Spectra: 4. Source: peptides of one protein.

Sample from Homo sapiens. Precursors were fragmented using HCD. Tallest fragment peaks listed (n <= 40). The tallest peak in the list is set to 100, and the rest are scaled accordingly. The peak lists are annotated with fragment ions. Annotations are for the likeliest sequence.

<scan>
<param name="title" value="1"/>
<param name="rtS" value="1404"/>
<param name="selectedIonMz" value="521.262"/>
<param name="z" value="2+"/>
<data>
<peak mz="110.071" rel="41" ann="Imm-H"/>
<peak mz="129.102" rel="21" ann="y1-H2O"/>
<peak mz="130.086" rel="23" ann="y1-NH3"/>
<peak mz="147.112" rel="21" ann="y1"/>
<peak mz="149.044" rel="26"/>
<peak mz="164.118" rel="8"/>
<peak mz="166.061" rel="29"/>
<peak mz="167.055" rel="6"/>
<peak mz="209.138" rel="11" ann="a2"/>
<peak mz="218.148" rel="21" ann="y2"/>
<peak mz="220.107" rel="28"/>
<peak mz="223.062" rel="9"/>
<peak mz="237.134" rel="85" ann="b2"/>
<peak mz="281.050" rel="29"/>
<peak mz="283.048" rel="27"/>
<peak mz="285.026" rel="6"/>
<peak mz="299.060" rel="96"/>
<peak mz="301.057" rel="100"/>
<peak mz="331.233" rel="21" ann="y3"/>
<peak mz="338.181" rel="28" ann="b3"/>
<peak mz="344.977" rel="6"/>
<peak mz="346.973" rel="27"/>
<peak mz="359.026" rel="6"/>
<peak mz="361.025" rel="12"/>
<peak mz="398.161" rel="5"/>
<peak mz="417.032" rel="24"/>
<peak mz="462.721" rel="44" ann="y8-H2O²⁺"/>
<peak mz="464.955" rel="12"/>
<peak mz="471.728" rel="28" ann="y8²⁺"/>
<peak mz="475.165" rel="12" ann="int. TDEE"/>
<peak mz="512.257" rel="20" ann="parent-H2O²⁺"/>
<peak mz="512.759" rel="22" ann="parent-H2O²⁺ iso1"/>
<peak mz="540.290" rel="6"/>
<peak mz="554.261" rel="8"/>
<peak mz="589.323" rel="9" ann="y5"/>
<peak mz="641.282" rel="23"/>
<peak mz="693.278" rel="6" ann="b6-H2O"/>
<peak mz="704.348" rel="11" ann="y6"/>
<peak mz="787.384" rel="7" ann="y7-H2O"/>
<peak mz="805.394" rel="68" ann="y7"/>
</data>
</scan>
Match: VHTDEEIAK 0.99

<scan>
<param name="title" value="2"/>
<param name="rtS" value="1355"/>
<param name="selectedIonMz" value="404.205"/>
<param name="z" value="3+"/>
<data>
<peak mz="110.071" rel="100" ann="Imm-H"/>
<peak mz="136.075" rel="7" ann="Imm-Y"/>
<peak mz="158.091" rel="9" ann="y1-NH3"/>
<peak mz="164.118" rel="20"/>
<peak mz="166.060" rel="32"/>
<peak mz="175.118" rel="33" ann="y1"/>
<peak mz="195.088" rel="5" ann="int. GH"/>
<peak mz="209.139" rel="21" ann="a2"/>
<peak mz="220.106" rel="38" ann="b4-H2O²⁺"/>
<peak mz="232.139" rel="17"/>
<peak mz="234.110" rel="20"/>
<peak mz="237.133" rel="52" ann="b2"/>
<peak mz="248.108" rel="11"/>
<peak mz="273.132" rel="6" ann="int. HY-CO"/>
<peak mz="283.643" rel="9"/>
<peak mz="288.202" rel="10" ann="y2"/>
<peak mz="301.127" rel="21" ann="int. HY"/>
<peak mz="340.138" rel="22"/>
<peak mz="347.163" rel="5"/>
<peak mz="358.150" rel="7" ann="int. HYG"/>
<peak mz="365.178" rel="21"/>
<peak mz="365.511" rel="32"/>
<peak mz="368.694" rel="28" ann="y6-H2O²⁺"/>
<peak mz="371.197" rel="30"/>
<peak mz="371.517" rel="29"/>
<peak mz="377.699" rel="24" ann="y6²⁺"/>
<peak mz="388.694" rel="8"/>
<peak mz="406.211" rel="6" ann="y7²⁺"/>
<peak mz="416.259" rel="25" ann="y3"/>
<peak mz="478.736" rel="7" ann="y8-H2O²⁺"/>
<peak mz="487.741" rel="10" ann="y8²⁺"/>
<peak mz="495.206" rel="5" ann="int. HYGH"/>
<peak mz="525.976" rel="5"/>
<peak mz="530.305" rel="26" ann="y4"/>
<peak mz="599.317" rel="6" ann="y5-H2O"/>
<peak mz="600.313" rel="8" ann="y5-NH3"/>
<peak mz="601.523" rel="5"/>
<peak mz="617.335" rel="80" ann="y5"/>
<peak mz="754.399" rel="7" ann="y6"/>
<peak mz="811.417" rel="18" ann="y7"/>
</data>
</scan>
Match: VHYGHSNQLR 0.99

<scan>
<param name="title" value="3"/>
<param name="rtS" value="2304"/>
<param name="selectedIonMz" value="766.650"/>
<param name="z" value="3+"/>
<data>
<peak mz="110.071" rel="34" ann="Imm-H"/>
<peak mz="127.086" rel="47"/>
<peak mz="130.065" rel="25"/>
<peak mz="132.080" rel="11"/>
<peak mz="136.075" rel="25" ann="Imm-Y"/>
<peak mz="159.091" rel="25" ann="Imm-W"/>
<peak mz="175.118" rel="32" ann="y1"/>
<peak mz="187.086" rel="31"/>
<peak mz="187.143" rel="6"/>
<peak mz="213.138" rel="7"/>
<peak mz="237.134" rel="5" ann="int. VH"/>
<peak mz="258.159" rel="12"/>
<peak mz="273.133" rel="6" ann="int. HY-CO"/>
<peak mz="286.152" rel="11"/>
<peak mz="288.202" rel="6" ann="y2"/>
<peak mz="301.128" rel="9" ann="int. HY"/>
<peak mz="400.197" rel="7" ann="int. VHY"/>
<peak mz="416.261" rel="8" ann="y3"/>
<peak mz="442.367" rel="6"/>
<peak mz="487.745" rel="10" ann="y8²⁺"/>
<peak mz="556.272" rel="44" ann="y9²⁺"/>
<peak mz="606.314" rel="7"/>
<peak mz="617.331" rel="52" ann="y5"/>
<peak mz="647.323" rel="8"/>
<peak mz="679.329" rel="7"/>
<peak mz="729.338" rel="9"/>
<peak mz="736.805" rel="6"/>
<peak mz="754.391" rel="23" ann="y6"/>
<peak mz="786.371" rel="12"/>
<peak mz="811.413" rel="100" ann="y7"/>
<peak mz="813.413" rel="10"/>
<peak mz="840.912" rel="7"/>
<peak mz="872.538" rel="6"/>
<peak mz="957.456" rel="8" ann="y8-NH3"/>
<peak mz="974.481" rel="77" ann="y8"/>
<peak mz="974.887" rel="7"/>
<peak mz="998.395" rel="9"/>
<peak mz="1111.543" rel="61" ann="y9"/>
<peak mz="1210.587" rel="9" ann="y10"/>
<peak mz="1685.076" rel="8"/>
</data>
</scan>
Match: WC(cam)DGC(cam)YDMVHYGHSNQLR 0.90

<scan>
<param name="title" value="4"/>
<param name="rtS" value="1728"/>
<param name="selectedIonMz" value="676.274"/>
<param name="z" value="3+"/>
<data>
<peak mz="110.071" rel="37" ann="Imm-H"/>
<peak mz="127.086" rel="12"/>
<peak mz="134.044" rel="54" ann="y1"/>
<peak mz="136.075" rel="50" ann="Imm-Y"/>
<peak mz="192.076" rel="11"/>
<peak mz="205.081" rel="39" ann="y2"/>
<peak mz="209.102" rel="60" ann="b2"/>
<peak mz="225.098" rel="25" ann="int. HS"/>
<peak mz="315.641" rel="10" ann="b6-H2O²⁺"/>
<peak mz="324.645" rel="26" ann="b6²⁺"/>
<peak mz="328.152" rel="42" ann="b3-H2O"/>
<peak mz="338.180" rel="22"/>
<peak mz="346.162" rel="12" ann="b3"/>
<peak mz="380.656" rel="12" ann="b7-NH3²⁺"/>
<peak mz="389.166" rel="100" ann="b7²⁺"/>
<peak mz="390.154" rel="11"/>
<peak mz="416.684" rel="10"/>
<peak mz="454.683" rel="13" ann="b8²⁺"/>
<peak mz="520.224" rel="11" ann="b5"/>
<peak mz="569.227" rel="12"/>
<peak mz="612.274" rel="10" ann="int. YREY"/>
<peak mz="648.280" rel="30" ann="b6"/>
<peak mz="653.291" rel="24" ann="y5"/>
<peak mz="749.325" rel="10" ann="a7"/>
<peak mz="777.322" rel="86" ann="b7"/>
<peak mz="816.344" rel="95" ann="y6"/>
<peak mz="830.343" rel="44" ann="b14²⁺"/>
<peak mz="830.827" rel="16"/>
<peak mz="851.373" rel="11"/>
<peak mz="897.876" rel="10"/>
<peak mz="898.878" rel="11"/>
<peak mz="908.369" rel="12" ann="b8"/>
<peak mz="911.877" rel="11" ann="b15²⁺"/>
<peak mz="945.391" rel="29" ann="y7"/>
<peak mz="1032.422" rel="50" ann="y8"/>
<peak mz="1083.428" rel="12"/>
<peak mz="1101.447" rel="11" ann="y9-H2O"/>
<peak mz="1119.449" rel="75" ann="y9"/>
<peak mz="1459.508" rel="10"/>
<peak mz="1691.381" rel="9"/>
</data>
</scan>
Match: AHHSSQEMSSEYREYAD 0.99

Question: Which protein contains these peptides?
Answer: Ethanolamine-phosphate cytidylyltransferase (PCYT2, Q99447).

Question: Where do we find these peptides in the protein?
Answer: WCDGCYDMVHYGHSNQLR (26-43), VHYGHSNQLR (34-43), VHTDEEIAK (56-64), AHHSSQEMSSEYREYAD (159-175).

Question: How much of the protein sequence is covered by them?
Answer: The peptides cover 44 of the 389 residues, i.e. 11%.